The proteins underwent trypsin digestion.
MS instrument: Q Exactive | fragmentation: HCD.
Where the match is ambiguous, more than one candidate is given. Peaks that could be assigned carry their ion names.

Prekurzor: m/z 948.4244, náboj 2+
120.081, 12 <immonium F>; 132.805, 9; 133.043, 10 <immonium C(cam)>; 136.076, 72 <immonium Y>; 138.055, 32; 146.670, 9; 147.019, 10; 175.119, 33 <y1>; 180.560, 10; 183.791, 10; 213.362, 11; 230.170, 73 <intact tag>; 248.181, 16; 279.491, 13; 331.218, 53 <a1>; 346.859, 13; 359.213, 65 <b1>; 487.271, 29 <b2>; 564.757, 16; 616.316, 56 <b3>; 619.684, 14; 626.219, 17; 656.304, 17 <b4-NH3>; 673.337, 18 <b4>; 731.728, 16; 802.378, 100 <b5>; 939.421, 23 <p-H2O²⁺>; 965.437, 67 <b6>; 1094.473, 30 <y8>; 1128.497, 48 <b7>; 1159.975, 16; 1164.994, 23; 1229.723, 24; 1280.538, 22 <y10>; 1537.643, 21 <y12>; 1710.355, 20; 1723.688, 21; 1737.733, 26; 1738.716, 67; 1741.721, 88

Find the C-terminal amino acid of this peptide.
Residue: arginine (R).

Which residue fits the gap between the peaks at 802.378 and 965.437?
The residue mass of tyrosine (Y) is 163.063, which matches the gap of 163.059.

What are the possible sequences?
(tmt)-EQEGEYYC(cam)TAFNR (99%)

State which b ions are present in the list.
b1, b2, b3, b4, b5, b6 and b7.

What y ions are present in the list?
y1, y8, y10 and y12.

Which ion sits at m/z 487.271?
m/z 487.271 = b2; the first 2 residues (EQ), charge 1+.